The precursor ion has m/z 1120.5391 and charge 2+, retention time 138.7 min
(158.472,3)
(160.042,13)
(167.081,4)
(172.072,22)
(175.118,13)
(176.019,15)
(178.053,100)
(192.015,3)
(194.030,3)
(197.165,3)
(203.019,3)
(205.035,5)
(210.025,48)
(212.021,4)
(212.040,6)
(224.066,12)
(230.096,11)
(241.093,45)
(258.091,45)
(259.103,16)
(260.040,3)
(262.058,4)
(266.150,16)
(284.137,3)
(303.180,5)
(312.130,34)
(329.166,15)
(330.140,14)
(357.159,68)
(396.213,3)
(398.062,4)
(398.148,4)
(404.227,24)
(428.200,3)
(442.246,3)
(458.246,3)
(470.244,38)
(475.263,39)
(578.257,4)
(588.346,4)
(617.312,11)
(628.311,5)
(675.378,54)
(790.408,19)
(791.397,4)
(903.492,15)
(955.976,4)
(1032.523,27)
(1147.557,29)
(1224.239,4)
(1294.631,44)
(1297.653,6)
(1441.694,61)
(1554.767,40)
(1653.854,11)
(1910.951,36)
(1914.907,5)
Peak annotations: 175.12 -> y1 | 303.18 -> y2 | 404.23 -> y3 | 475.26 -> y4 | 588.35 -> y5 | 675.38 -> y6 | 790.41 -> y7 | 903.49 -> y8 | 1032.52 -> y9 | 1147.56 -> y10 | 1294.63 -> y11 | 1441.69 -> y12 | 1554.77 -> y13 | 1653.85 -> y14 | 1910.95 -> y16 | 955.98 -> y16++ | 172.07 -> b1 | 259.10 -> b2 | 330.14 -> b3 | 241.09 -> b2-H2O | 312.13 -> b3-H2O | 230.10 -> int PC[Carbamidomethyl]-CO | 258.09 -> int PC[Carbamidomethyl] | 357.16 -> int PC[Carbamidomethyl]V | 470.24 -> int PC[Carbamidomethyl]VL | 617.31 -> int PC[Carbamidomethyl]VLF
Top candidate: [Carbamyl]-QSAPC[Carbamidomethyl]VLFFDELDSIATQR (prob. 90%)
Modifications: carbamylation on the N-terminus and carbamidomethylation on C5
Calculated mass: 2239.0579 Da
Error: +2.5 ppm
Matched intensity: 70%
Residues whose order the peaks leave open: P4-C5

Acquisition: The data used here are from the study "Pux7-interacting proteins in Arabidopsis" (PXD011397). In terms of species, the sample is from Arabidopsis thaliana. Recorded for this sample: material: seedlings; medium: liquid GM medium; extract: GFP-Trap pull-down eluate. Digestion was done with trypsin. Setup: Q Exactive, HCD.